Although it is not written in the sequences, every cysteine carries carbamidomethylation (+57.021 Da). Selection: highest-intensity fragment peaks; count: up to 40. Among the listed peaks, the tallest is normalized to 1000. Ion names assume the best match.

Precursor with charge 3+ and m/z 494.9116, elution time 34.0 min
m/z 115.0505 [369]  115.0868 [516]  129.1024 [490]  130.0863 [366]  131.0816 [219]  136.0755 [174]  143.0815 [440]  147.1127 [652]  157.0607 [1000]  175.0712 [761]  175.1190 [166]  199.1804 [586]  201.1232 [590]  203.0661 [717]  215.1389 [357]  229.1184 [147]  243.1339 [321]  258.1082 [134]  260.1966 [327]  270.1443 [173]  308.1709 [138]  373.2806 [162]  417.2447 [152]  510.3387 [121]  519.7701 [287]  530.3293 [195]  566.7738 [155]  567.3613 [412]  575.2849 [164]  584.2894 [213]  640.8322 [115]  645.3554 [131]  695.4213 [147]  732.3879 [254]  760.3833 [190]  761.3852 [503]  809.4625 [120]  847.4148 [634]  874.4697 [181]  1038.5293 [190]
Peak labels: y1 +K = 147.1127, y2 +L = 260.1966, y3 +L = 373.2806, y4 +H = 510.3387, y5 +G = 567.3613, y6 +Q = 695.4213, y7 +N = 809.4625, y9 +DN = 1038.5293, y9^2+ = 519.7701, y10^2+ +E = 584.2894, y11^2+ +L = 640.8322, b2 +SD = 203.0661, y1-H2O = 129.1024, y1-NH3 = 130.0863, y10-H2O^2+ = 575.2849, a2 = 175.0712, internal GHL = 308.1709
Putative peptide: SDLEDNNQGHLLK
Reliability: almost certain
PTMs: none
Elemental formula: C61H99N19O24
Calculated monoisotopic mass: 1481.7110 Da
Matched intensity: 41%
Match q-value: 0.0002
Protein: UDP-N-acetylglucosamine diphosphorylase (PLOB_00012769, A0ABN8R438)
Species: Porites lobata
Precursor neutral mass: 1481.713 Da
Likely interfering peptide: AADSDLIER/2 at m/z 495.25, with b2 = 143.0815, y1 = 175.1190, b3 = 258.1082, y3 = 417.2447, y4 = 530.3293, y5 = 645.3554, y6 = 732.3879, y7 = 847.4148

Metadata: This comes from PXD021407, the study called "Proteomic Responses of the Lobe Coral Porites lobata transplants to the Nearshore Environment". Species: Porites lobata. Experimental condition: material: coral fragment; extract: host S9 post-mitochondrial protein fraction, tryptic digest. Proteolysis was carried out with trypsin. Instrument and fragmentation method: Q Exactive, HCD.